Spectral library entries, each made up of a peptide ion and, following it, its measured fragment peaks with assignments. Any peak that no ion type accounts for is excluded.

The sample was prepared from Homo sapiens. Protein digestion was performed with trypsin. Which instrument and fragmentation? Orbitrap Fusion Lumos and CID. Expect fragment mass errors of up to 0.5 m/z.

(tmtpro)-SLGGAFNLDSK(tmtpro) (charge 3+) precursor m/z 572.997
419.3 81 b6^2
440.9 65 y5^2
451.4 999 y1
452.3 71 y1 13C
476.4 143 b7^2
533.0 739 b8^2
538.4 203 y2
539.5 25 y2 13C
567.0 537 precursor-H2O^3
581.3 192 b9-H2O^2
590.3 138 b9^2
633.9 283 b10^2
653.5 322 y3
690.4 100 b5
837.5 79 b6
951.6 56 b7
Estimated confidence: near certain